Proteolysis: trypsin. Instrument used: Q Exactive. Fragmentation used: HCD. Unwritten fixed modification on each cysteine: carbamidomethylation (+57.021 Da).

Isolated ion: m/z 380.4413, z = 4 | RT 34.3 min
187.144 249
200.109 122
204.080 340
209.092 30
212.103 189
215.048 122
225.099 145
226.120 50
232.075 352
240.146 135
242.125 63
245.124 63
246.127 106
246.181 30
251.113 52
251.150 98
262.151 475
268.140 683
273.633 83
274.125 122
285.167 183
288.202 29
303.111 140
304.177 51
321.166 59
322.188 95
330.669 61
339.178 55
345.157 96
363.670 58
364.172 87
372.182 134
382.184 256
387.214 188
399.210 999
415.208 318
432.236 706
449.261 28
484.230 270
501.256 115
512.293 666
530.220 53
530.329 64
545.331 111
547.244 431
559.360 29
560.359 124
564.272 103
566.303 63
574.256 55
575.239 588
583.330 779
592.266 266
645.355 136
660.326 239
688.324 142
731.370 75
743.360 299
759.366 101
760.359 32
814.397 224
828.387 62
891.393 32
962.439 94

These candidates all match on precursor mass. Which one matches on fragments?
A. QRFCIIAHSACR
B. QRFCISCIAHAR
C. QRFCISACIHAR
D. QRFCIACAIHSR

Answer: D

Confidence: very strong, 99%
Assigned peaks:
ion	m/z
y2	262.151
y3	399.210
y3(2+)	200.109
y4	512.293
y5	583.330
y6	743.360
y6(2+)	372.182
y7	814.397
b2	285.167
b3	432.236
b4	592.266
y2-NH3	245.124
y3-NH3	382.184
y5-NH3	566.303
y6-NH3(2+)	363.670
b2-NH3	268.140
b3-NH3	415.208
b4-H2O	574.256
b4-NH3	575.239
b5-NH3	688.324
b6-NH3	759.366
a4	564.272
internal AC-CO	204.080
internal HS	225.099
internal AC	232.075
internal IH	251.150
internal ACA	303.111
internal RF	304.177
internal AIH	322.188
internal CIA	345.157